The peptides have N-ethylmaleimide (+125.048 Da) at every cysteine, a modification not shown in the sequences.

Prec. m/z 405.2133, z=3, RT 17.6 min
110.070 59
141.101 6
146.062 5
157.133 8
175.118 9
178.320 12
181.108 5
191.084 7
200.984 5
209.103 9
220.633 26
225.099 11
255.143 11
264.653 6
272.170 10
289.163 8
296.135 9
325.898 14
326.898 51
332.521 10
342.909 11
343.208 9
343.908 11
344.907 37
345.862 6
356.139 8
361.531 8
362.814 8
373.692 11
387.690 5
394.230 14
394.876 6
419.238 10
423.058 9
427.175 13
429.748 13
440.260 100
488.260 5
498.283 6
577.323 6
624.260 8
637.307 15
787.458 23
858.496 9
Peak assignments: 175.118: y_1+ +R, 272.170: y_2+ +P, 343.208: y_3+ +A, 440.260: y_4+ +P, 220.633: y_4++, 577.323: y_5+ +H, 289.163: y_5++, 787.458: y_7+ +PL, 394.230: y_7++, 858.496: y_8+ +A, 429.748: y_8++, 498.283: y_9++ +H, 332.521: y_9+++, 361.531: y_10+++ +S, 356.139: b_3+ +MSH, 427.175: b_4+ +A, 637.307: b_6+ +PL, 387.690: b_7++ +H, 255.143: y_2-NH3+, 191.084: a_2+, 181.108: HA-CO internal, 209.103: HA internal, 225.099: SH internal, 296.135: SHA internal, 419.238: HAPL internal, 110.070: imm. H
Peptide matches: {"MSHAPLHPAPR": 0.99}
Precursor error: -0.4 ppm | Bond coverage: 9 of 10 | Stretches of unproven order: P5-L6

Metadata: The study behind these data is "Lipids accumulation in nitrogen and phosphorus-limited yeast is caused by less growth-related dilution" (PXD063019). Species in the dataset: Yarrowia lipolytica and Rhodotorula toruloides. Experimental condition: strain: IFO0880; material: cells; method: label-free data-dependent acquisition, Orbitrap Fusion Lumos. Cleavage enzyme: trypsin. Dissociation method: HCD.